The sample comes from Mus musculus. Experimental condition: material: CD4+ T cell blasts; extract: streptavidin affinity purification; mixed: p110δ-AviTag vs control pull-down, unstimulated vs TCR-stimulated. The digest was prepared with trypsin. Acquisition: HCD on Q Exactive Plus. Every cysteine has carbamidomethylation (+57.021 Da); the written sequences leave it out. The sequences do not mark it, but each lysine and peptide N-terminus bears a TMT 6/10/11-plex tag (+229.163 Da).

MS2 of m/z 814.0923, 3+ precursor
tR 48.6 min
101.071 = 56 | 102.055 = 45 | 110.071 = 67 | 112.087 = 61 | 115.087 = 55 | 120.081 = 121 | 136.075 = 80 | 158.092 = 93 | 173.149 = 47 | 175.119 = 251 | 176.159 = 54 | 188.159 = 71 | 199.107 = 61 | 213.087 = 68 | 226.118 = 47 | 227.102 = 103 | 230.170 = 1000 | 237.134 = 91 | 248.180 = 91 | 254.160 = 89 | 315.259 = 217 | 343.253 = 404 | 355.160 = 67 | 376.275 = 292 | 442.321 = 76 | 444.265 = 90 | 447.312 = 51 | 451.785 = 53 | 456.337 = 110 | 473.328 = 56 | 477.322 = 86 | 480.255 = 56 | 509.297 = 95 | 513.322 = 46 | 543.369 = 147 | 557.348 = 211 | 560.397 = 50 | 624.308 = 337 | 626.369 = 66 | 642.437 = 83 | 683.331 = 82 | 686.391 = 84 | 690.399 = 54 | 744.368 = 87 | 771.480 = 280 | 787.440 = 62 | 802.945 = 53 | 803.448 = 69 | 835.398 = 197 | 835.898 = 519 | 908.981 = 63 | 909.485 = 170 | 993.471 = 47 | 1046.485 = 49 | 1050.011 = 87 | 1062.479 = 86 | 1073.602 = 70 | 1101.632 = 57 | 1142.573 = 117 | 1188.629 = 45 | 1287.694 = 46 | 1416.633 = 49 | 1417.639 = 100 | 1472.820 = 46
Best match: LISVEPRPEQPEPDFQSSR, firm
Chemical formula: C104[13C]4H171N28[15N]O35
Theoretical neutral mass: 2439.2597 Da
Matched intensity: 50%
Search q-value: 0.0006
Species: Mus musculus
Measured neutral mass: 2439.255 Da
Peak annotations: 230.17 (cleaved tag), 343.25 (b1), 624.31 (y5), 771.48 (b5), 175.12 (y1), 315.26 (a1), 835.40 (y14²⁺), 543.37 (b3), 120.08 (imm F), 456.34 (b2), 158.09 (y1-NH3), 1062.48 (y9), 642.44 (b4), 803.45 (b12²⁺ 13C), 355.16 (internal PEQ), 908.98 (b14²⁺), 112.09 (imm R-NH3), 480.26 (internal EPRP), 101.07 (imm Q), 802.95 (b12²⁺), 1416.63 (y12), 102.06 (imm E)